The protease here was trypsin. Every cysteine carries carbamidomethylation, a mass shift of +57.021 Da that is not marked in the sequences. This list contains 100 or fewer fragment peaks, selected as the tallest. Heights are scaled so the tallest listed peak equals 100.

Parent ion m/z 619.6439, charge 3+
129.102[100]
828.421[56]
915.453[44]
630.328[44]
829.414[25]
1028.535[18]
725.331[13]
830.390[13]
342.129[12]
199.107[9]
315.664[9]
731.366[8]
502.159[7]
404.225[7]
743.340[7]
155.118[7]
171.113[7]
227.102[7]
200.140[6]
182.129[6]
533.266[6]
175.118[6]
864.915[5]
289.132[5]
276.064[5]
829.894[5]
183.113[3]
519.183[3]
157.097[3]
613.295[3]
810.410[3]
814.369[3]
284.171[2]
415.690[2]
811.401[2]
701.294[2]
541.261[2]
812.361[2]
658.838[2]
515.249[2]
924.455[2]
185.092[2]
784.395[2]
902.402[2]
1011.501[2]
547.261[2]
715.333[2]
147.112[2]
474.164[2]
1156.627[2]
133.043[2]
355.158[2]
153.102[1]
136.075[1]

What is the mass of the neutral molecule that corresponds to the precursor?
1855.910 Da, which is the difference m/z − 1.00728 multiplied by 3.

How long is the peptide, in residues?
16 residues.

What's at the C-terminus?
R (arginine).

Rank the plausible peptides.
  KAPEDCKLSPTPEQTR 99%

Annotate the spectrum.
133.043 imm. C(cam), 157.097 int. SP-28, 171.113 int. PT-28, 175.118 y1, 182.129 b2-18, 183.113 b2-17, 185.092 int. SP, 199.107 int. PT, 200.140 b2, 227.102 int. PE, 276.064 int. DC, 289.132 int. CK, 315.664 y5(2+), 342.129 int. PED, 355.158 int. PEQ, 404.225 y3, 502.159 int. PEDC, 515.249 b9(2+), 533.266 y4, 541.261 b5, 613.295 y5-17, 630.328 y5, 658.838 y11(2+), 701.294 b6, 731.366 y6, 743.340 int. PEDCKL, 810.410 y7-18, 811.401 y7-17, 812.361 b7-17, 828.421 y7, 864.915 y15(2+), 915.453 y8, 924.455 b8-18, 1011.501 b9-18, 1028.535 y9, 1156.627 y10

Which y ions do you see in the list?
y1, y3, y4, y5, y6, y7, y8, y9, y10, y11 and y15.

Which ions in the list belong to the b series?
b2, b5, b6 and b9.

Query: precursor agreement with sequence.
m/z calculated: 619.6439. Resulting error: 0.0 ppm.

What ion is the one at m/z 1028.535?
You are looking at y9 at m/z 1028.535, which corresponds to the last 9 residues (LSPTPEQTR), charge 1+.